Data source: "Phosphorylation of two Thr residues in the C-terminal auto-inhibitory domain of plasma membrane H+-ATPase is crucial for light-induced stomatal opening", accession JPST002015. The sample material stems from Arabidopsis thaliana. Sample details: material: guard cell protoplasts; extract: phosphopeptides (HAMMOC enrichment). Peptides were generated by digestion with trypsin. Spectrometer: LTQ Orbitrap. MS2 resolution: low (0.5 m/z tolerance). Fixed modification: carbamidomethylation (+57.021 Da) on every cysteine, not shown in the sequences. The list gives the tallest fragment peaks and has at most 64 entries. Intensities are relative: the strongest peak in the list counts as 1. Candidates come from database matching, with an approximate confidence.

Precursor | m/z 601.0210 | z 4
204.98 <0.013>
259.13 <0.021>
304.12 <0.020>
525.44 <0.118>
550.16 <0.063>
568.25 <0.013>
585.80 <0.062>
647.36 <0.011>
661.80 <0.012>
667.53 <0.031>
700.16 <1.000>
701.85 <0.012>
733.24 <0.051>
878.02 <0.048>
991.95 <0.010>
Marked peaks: 204.98: b2; 304.12: b3; 585.80: y15+++; 647.36: b6; 700.16: y18+++; 733.24: y19+++; 878.02: y15++
Possible sequences: {"GFVPFVPGS(+79.97)PTERSSHDLS(+79.97)KP": "20%", "GFVPFVPGS(+79.97)PTERSS(+79.97)HDLSKP": "20%", "GFVPFVPGS(+79.97)PTERS(+79.97)SHDLSKP": "20%", "GFVPFVPGS(+79.97)PT(+79.97)ERSSHDLSKP": "5%"}
The fragments leave the site open.
Neutral mass: 2400.055 Da